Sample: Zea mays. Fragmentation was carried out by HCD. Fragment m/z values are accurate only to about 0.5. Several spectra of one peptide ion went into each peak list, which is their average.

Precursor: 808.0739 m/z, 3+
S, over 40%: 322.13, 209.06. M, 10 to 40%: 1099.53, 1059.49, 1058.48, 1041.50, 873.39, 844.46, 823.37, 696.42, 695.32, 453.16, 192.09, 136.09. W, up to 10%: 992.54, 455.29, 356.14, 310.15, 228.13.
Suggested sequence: AHLMEIQVNGGTIADKVDYGYK
Chance of being right: 0.90
Alternatives: none
PTMs: none
Share of listed intensity explained: 81%
Cleavages seen: 7 of 21
Residues whose order the peaks leave open: A1-H2, E5-I6, V8-I13, A14-G20, Y21-K22
Ion assignments: 310.15 y_2, 1058.48 y_9, 209.06 b_2, 322.13 b_3, 453.16 b_4, 695.32 b_6, 823.37 b_7, 1041.50 y_9-17, 136.09 immonium Y, 696.42 b_6 M+1, 1059.49 y_9 M+1